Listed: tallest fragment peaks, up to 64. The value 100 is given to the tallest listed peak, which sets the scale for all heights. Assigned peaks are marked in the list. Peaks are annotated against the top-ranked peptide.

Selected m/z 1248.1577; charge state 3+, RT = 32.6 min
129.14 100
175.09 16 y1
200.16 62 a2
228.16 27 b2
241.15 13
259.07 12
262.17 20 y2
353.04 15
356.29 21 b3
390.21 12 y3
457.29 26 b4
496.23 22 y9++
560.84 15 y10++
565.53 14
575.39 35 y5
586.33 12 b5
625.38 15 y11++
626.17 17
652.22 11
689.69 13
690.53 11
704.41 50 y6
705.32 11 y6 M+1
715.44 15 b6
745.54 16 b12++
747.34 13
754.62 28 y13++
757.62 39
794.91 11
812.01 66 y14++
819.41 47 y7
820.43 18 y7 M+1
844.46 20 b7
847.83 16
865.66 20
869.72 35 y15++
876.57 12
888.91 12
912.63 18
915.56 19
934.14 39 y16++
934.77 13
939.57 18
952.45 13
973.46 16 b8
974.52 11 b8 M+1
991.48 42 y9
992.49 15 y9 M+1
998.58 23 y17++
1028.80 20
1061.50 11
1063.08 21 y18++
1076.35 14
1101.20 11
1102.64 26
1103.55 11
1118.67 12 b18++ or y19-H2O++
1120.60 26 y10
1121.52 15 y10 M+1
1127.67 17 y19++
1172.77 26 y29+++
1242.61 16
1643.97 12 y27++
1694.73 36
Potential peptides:
  NLKTEEEEEEEEEEEEDDEEEEGDDEGQKSR, secure, 99%
Modified residues: none
Mass error: +2.6 ppm
Share of listed intensity explained: 61%
Bonds covered: 23 of 30
Organism: Homo sapiens

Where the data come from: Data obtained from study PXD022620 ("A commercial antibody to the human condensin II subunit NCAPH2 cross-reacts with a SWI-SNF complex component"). Sampled organism(s): Homo sapiens. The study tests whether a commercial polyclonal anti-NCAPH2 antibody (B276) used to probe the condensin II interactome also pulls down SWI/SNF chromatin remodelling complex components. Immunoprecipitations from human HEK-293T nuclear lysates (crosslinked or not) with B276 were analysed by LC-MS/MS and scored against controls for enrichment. Protease: trypsin. These are HCD spectra. Expect fragment mass errors of up to 0.5 m/z.